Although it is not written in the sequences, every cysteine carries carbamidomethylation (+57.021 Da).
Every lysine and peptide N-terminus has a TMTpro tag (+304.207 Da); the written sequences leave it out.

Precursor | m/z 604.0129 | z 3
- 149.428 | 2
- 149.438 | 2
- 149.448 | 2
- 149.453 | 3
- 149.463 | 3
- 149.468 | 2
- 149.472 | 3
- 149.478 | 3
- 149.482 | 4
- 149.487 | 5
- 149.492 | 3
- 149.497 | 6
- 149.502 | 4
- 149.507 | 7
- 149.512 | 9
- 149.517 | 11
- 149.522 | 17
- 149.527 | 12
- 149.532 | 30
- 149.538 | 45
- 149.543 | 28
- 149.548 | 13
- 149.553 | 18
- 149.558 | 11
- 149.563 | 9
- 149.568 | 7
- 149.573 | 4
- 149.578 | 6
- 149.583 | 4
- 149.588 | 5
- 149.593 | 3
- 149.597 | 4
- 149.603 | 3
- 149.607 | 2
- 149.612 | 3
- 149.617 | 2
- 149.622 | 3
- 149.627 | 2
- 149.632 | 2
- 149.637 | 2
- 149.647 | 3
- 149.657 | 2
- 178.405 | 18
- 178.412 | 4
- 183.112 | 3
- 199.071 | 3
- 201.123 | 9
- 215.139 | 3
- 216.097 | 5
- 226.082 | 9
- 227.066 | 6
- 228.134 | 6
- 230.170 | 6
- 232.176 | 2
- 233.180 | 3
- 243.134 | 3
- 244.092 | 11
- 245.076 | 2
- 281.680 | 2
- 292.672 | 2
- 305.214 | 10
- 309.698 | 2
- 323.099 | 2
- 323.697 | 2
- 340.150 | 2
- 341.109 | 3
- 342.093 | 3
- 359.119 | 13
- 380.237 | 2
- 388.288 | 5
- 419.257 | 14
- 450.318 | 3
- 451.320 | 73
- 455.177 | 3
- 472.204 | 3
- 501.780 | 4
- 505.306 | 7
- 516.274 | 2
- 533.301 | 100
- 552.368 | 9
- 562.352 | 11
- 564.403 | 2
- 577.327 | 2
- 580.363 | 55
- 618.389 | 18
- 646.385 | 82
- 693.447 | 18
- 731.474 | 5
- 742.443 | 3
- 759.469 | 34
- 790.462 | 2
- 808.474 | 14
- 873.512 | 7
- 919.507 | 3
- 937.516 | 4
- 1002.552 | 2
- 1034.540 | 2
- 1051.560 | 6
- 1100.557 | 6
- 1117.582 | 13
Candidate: NNLLNEDLEK
Estimated probability: 99%
Formula: C66[13C]14H134N16[15N]4O26; Mass error: +2.2 ppm; Cleavages seen: 9 of 9; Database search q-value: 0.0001; From protein: Protein kinase C and casein kinase substrate in neurons protein 1 (PACSIN1, Q9BY11); Location: 103-112; Protein's organism: Homo sapiens; Residues whose order the peaks leave open: none
Ions assigned:
mz,ion
451.320,y1
580.363,y2
693.447,y3
808.474,y4
937.516,y5
1051.560,y6
419.257,b1
533.301,b2
646.385,b3
759.469,b4
873.512,b5
1002.552,b6
1117.582,b7
562.352,y2-18
281.680,y2-18(2+)
790.462,y4-18
919.507,y5-18
1034.540,y6-17
516.274,b2-17
742.443,b4-17
1100.557,b7-17
505.306,a2
618.389,a3
731.474,a4
215.139,int LE-28
216.097,int NE-28
226.082,int NE-18
227.066,int ED-18
228.134,int NL
243.134,int LE
244.092,int NE
245.076,int ED
341.109,int NED-18
359.119,int NED
472.204,int LNED
305.214,whole tag

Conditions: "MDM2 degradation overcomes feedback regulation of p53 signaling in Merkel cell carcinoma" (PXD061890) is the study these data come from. Sample: Homo sapiens. Enzymatic digestion was performed using trypsin. Run on Orbitrap Fusion Lumos, fragmented with HCD.